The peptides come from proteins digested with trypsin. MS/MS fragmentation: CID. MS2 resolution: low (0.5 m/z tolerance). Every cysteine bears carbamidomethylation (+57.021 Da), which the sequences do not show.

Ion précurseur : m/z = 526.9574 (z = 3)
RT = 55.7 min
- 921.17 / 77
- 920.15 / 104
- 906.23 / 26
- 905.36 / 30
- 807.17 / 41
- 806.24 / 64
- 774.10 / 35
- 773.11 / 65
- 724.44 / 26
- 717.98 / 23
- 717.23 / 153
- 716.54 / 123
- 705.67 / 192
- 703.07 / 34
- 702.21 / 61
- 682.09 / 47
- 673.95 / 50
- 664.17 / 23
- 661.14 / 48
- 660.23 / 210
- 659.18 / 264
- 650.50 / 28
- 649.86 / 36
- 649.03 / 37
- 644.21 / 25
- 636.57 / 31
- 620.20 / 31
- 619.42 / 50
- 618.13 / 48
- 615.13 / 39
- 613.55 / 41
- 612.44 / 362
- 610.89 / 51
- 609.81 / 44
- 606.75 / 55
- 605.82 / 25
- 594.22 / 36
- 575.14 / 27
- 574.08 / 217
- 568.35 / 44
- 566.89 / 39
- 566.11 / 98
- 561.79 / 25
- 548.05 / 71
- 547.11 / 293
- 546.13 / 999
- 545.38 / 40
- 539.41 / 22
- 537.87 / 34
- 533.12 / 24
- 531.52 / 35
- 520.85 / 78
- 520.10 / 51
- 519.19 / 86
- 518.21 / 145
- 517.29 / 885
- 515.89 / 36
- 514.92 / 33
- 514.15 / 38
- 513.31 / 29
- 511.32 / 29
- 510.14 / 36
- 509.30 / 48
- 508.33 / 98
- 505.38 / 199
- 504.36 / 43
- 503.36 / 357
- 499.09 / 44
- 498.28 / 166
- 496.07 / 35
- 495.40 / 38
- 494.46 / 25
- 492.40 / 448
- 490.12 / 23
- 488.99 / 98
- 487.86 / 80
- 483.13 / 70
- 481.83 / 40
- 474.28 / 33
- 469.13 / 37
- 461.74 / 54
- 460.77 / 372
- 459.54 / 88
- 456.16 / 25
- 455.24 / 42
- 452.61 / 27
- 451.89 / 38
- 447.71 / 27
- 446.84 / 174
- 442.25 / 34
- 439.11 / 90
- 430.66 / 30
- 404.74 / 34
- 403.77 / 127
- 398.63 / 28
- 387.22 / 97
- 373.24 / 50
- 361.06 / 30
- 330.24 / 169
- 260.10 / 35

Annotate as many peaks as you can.
y4 (488.99); y5 +G (546.13); y6 +L (659.18); y6 2+ (330.24); y7 +F (806.24); y7 2+ (403.77); y8 2+ +A (439.11); y9 2+ +E (503.36); b6 (702.21); b7 +A (773.11); b7 2+ (387.22); b8 +F (920.15); b8 2+ (460.77); b9 2+ +L (517.29); b13 2+ (717.23); b9-H2O 2+ (508.33); y4 isotope (490.12); y5 isotope (547.11); b6 isotope (703.07); b7 isotope (774.10); y7 isotope (807.17); b8 isotope (921.17)

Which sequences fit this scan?
MKEIAEAFLGQTIK, probability 99%

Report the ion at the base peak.
At m/z 546.13 the ion is y5, which denotes the last 5 residues (GQTIK), charge 1+.

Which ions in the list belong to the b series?
b6, b7, b8, b9 and b13.

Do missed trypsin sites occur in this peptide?
1 (after K2).